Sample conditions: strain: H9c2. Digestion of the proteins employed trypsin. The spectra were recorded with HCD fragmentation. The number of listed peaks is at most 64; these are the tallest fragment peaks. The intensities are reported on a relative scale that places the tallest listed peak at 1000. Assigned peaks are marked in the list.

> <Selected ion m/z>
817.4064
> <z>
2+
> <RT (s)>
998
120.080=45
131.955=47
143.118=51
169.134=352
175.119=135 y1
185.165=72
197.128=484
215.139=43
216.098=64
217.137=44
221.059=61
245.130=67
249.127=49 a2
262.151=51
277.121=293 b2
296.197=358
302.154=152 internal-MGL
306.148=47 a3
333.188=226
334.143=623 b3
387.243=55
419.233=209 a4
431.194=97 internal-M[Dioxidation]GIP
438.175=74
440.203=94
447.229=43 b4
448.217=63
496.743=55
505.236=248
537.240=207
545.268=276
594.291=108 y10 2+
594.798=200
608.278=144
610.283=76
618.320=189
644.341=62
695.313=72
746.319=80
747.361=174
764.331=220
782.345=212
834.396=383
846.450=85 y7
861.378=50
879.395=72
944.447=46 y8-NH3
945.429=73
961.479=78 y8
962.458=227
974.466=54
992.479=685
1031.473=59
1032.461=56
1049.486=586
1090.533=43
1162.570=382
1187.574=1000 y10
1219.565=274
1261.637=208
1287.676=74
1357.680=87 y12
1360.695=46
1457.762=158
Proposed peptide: IM[Dioxidation]GIPEDEQMGLLR
Assignment confidence: probable, 85%
Molecular formula: C68H116N18O24S2
Error: +8.0 ppm
Backbone bonds with an ion: 6 of 13
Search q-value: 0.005
Precursor neutral mass: 1632.798 Da
Order not shown by the fragments: I1-M2, P5-E6, E8-L13